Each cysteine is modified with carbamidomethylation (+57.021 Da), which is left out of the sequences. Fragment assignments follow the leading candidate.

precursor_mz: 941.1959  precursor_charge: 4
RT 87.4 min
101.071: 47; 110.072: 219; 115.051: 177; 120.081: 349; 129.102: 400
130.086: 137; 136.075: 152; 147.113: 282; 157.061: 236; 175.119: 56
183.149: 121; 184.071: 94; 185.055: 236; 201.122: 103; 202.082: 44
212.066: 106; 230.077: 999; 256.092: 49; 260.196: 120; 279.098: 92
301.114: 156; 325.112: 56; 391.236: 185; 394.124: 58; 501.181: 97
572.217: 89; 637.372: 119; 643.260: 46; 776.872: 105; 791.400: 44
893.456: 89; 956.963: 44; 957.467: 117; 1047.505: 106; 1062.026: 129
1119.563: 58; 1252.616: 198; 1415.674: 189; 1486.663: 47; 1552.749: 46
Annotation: y(1) (147.113), y(2) (260.196), y(3) (391.236), y(5) (637.372), y(11) (1252.616), y(12) (1415.674), y(13) (1552.749), y(13)++ (776.872), y(17)++ (956.963), y(19)++ (1062.026), b(2) (230.077), b(3) (301.114), y(1)-H2O (129.102), y(1)-NH3 (130.086), b(2)-H2O (212.066), a(2) (202.082), internal-GG (115.051), internal-LS (201.122), internal-DY (279.098), internal-DYD (394.124), H immonium (110.072), F immonium (120.081), Y immonium (136.075)
Best candidate: NN(+0.98)ASTDYDLSDKSINPLGGFVHYGEVTNDFVMLK
Confidence: 0.50
Alternative assignments: N(+0.98)NASTDYDLSDKSINPLGGFVHYGEVTNDFVMLK (0.35)
Too few site-determining ions to place the modification firmly.
From protein: Large ribosomal subunit protein uL3 (RPL3, P39023)

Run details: The sample was obtained from Homo sapiens. Sample details: strain: SW480; material: cells; health: colon carcinoma; treatment: KP1339; extract: cytoplasmic fraction; method: Q Exactive shotgun proteomics. Protein cleavage by trypsin. Fragmentation type: HCD.